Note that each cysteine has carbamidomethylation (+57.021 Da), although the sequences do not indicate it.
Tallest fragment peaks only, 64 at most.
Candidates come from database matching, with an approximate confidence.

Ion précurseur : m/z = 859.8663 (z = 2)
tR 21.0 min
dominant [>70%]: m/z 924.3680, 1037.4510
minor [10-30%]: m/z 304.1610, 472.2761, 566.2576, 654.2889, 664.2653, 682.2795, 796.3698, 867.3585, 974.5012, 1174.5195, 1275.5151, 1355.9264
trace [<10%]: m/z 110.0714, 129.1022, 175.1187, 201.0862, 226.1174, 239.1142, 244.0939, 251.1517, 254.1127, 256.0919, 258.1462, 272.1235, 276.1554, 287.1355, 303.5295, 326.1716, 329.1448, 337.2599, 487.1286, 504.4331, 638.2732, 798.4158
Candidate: CMLGGYLMQGCMAAR (tentative, 45%)
Explained peaks:
y_1 +R	175.12
y_8	924.37
y_9 +L	1037.45
b_6	682.28
b_6-H2O	664.27

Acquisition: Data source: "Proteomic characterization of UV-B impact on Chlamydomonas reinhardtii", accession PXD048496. Sampled organism(s): Chlamydomonas reinhardtii. Conditions of this sample: material: cells, membrane-enriched pellet; treatment: control (UV-B blocked); time: 16 h; medium: High Salt Medium. Protein cleavage by trypsin. Instrument used: Q Exactive HF.